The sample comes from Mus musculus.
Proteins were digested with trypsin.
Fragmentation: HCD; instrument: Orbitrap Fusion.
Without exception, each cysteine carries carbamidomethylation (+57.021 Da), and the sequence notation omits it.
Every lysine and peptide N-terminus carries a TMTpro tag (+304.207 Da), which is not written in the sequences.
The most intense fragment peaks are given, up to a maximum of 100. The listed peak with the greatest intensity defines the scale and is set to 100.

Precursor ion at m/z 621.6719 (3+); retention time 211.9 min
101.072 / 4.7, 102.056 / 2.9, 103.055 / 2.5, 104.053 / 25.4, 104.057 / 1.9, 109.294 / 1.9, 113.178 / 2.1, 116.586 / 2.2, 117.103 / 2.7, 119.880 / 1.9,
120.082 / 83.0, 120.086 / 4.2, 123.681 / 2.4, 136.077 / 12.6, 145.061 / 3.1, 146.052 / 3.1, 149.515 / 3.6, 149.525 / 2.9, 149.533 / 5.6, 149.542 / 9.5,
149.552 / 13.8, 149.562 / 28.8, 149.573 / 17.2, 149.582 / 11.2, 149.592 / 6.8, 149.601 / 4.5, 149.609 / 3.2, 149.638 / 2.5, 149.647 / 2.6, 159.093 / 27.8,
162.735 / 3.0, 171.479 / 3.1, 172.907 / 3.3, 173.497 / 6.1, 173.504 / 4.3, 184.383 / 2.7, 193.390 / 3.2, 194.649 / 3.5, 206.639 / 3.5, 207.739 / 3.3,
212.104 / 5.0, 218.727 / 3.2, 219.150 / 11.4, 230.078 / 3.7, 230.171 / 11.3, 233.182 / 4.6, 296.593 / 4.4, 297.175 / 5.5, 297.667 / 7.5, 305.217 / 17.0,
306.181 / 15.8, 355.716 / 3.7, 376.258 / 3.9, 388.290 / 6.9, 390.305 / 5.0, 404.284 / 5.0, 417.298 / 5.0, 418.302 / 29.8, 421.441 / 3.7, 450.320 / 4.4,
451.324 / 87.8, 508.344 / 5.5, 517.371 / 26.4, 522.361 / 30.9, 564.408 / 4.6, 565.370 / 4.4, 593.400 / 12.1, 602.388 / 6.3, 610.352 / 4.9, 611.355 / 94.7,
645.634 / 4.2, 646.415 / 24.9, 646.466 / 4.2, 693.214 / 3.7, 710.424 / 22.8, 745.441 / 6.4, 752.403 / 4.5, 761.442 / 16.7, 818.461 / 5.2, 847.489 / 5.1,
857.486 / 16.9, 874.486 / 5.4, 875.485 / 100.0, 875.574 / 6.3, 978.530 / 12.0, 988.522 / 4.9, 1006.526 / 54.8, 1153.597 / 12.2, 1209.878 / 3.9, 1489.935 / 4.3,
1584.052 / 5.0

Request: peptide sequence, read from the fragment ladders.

Precursor m/z = 621.6719, charge = 3+, neutral mass = 1861.994 Da.

y ladder as read from the C-terminus, with water plus a proton (19.018) as the base:
y1 451.324: +432.306 = K(+304.21)
y2 611.355: +160.031 = C(+57.02)
y3 710.424: +99.069 = V
y4 857.486: +147.062 = F
Step from the last y ion to MH+: 1005.52 = a gap (residues unknown)

Beginning at a proton (1.007), read the b ions from the N-terminus:
b1 418.302: +417.295 = L/I with the terminal +304.21
b2 517.371: +99.069 = V
b3 646.415: +129.044 = E
b4 761.442: +115.027 = maybe D
b5 818.461: +57.019 = G
b6 875.485: +57.024 = G
b7 1006.526: +131.041 = M
b8 1153.597: +147.071 = F
Subtracting water and the last b ion from MH+: 691.39 = a gap (residues unknown)

Together the steps give LVE[gap 115.027]GGMFVCK, with each open stretch written as its mass. Mass does not tell L from I, so L stands for either.

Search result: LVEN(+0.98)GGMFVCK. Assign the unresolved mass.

N(+0.98) weighs 115.027, for the gap of 115.027.
Its calculated mass is 1861.993 Da, and the precursor gives 1861.994.

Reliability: almost certain
Fragment annotation: 875.485 -> b6, 611.355 -> y2, 451.324 -> y1, 120.082 -> imm(F), 1006.526 -> b7, 418.302 -> b1, 517.371 -> b2, 104.053 -> imm(M), 646.415 -> b3, 710.424 -> y3, 305.217 -> whole tag, 857.486 -> y4, 761.442 -> b4, 306.181 -> y2++, 1153.597 -> b8, 978.530 -> a7, 297.667 -> y2-NH3++, 818.461 -> b5, 847.489 -> a6, 390.305 -> a1, 355.716 -> y3++, 230.078 -> internal-N(+0.98)GG, 102.056 -> imm(E)